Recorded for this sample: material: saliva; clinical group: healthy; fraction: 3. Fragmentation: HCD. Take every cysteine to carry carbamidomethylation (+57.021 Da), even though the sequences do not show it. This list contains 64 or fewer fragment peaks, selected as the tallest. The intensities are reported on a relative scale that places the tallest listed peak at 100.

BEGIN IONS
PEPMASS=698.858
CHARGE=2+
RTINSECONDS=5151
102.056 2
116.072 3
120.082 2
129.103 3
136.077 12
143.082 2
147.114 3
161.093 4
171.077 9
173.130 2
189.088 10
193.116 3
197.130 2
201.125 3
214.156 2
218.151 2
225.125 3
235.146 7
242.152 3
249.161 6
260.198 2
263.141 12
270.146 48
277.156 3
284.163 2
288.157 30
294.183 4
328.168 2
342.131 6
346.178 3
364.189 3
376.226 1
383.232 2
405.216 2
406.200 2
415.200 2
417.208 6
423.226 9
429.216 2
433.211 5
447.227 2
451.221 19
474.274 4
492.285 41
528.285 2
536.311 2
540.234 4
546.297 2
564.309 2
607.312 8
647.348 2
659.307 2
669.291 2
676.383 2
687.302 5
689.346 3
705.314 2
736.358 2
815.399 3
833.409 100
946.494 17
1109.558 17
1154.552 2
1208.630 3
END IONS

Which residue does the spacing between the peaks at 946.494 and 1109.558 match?
With a residue mass of 163.063, tyrosine (Y) matches the gap of 163.064.

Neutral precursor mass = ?
Neutral mass: 1395.701 Da; formula: (m/z − 1.00728) × 2.

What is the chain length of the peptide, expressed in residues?
Its length is 12 residues.

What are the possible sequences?
STVYIPEDPTFK (99%)

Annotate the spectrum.
147.11 = y1; 294.18 = y2; 492.29 = y4; 607.31 = y5; 736.36 = y6; 833.41 = y7; 417.21 = y7++; 946.49 = y8; 1109.56 = y9; 1208.63 = y10; 189.09 = b2; 288.16 = b3; 451.22 = b4; 564.31 = b5; 129.10 = y1-H2O; 277.16 = y2-NH3; 474.27 = y4-H2O; 815.40 = y7-H2O; 171.08 = b2-H2O; 270.15 = b3-H2O; 433.21 = b4-H2O; 546.30 = b5-H2O; 161.09 = a2; 423.23 = a4; 536.31 = a5; 173.13 = internal TV-CO; 201.13 = internal TV; 235.15 = internal VY-CO; 263.14 = internal VY; 328.17 = internal PTF-H2O; 342.13 = internal PED; 346.18 = internal PTF; 364.19 = internal TVY; 376.23 = internal VYI; 540.23 = internal PEDPT; 687.30 = internal PEDPTF; 102.06 = imm(E); 120.08 = imm(F); 136.08 = imm(Y)

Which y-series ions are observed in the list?
y1, y2, y4, y5, y6, y7, y8, y9 and y10.

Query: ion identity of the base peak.
Identity of m/z 833.409: y7 - the last 7 residues (PEDPTFK), charge 1+.